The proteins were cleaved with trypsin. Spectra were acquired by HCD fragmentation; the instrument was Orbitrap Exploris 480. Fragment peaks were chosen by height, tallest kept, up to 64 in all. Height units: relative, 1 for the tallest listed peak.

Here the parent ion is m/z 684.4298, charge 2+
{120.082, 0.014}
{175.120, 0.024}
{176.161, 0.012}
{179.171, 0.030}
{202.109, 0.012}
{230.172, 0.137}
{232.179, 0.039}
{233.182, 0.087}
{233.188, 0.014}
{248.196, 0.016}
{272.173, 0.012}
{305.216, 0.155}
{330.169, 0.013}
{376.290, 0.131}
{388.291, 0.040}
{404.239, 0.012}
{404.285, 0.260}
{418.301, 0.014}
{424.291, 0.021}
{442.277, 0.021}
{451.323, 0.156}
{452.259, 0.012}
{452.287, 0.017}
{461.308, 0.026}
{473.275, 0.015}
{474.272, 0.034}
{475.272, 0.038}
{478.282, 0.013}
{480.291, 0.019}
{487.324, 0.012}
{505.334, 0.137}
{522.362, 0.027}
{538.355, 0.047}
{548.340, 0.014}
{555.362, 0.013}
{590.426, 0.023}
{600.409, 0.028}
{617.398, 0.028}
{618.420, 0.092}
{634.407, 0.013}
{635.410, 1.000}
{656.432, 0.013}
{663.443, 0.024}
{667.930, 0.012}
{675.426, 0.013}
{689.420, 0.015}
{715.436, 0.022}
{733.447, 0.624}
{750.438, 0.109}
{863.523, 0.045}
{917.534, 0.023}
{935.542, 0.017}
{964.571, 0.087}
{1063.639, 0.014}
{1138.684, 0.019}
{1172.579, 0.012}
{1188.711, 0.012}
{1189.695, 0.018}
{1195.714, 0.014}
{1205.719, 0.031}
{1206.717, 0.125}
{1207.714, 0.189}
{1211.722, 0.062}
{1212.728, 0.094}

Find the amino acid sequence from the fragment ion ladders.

Precursor at m/z 684.4298 and 2+, hence neutral mass 1366.845 Da.

Stepping through the y ions from the C-terminus, beginning from water plus a proton (19.018):
y1 451.323: +432.305 = K(+304.21)
y2 538.355: +87.032 = S
y3 635.410: +97.055 = P
y4 750.438: +115.028 = D
y5 863.523: +113.085 = L/I
y6 964.571: +101.048 = T
Remaining mass between the last y ion and MH+: 403.28 = V with the terminal +304.21

For the b series, read from the N-terminus and start from a proton (1.007):
b1 404.285: +403.278 = V with the terminal +304.21
b2 505.334: +101.049 = T
b3 618.420: +113.086 = L/I
b4 733.447: +115.027 = D
b6 917.534: +184.087 = possibly P + S (order not shown)
MH+ minus water minus the last b ion: 432.31 = K(+304.21)

For the matched peptide, [TMTpro]-VTLDPSK[TMTpro], the calculated mass is 1366.832 Da. Telling L from I takes more than these masses.

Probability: 99%
Marked peaks: y1 451.323 | y2 538.355 | y3 635.410 | y4 750.438 | y5 863.523 | y6 964.571 | b1 404.285 | b2 505.334 | b3 618.420 | b4 733.447 | b6 917.534 | y3-H2O 617.398 | y6-NH3++ 474.272 | b2-H2O 487.324 | b3-H2O 600.409 | b4-H2O 715.436 | a1 376.290 | a3 590.426 | p-H2O++ 675.426 | int TLD 330.169 | tag ion 305.216